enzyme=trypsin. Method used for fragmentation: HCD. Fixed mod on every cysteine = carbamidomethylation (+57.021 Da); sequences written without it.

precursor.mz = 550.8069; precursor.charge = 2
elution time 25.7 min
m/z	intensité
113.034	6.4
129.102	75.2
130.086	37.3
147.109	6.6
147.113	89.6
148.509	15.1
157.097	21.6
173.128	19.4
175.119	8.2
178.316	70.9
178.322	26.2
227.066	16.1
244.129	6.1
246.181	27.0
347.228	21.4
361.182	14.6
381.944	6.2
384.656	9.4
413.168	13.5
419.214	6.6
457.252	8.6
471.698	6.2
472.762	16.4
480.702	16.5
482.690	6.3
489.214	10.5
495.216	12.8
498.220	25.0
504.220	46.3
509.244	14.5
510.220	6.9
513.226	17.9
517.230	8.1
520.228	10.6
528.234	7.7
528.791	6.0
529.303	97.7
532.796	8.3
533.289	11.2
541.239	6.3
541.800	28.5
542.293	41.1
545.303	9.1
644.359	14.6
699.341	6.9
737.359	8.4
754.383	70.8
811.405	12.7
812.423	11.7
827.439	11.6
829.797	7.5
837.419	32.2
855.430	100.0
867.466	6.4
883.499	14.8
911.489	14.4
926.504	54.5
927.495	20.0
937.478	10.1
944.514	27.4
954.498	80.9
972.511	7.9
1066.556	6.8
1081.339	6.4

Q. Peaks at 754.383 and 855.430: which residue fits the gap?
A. Subtraction gives 101.047, which matches the residue mass of threonine (T) (101.048).

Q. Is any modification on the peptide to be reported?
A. Yes, the following: carbamylation on the N-terminus.

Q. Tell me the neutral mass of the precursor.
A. Taking the proton mass 1.00728 off the m/z and then multiplying by 2 gives 1099.599 Da.

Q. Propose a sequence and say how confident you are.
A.
  [Carbamyl]-LSGRPAETVK - 90%

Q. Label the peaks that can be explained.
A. 855.430 b8 | 529.303 y5-H2O | 147.113 y1 | 954.498 b9 | 129.102 a1 | 754.383 b7 | 926.504 y9-H2O | 542.293 precursor-NH3++ | 130.086 y1-NH3 | 837.419 b8-H2O | 541.800 precursor-H2O++ | 944.514 y9 | 246.181 y2 | 157.097 b1 | 347.228 y3 | 927.495 y9-NH3 | 472.762 y9++ | 644.359 y6 | 827.439 a8 | 937.478 b9-NH3 | 457.252 b4 | 737.359 b7-NH3 | 419.214 b8-H2O++ | 244.129 b2

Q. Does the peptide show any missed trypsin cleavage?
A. Zero.